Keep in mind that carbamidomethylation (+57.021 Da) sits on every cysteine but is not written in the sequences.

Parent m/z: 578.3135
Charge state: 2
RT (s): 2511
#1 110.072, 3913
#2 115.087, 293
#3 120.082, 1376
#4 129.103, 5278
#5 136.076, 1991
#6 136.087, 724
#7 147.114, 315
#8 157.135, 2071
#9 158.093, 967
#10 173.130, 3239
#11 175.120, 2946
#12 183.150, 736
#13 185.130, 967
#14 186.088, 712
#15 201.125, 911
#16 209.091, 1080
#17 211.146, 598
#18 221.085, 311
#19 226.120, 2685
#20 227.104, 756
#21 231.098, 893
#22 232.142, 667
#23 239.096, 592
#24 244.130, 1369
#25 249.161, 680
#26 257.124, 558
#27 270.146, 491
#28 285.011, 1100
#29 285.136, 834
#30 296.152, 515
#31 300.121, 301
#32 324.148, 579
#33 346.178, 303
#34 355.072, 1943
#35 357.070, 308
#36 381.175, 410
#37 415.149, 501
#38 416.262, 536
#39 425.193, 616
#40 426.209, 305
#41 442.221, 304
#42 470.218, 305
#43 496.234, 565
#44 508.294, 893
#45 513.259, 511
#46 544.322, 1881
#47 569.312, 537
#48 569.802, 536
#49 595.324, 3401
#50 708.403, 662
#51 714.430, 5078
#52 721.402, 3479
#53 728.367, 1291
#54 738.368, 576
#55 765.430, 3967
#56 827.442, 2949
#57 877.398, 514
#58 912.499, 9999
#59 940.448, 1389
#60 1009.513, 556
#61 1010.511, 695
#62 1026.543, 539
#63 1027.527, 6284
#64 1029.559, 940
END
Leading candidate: KN(deam)FGISYLGR (near certain, 99%)
Mods: deamidation on N2; Chemical formula: C53H82N14O15; Share of listed intensity explained: 48%; Bonds covered: 8 of 9; Source protein: TBC1 domain family member 25 (TBC1D25, Q3MII6); Protein's organism: Homo sapiens; Observed mass: 1154.612 Da
What each peak is: 120.082 [F immonium] | 136.076 [Y immonium] | 158.093 [y1-NH3] | 173.130 [int. IS-CO] | 175.120 [y1] | 201.125 [int. IS] | 226.120 [b2-H2O] | 227.104 [b2-NH3] | 232.142 [y2] | 244.130 [b2] | 508.294 [y4] | 569.312 [precursor-H2O²⁺] | 569.802 [precursor-NH3²⁺] | 595.324 [y5] | 708.403 [y6] | 765.430 [y7] | 912.499 [y8] | 1009.513 [y9-H2O] | 1010.511 [y9-H2O isotope] | 1027.527 [y9]

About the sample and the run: Species of origin: Homo sapiens. Protein digestion was performed with trypsin. Fragmentation = HCD.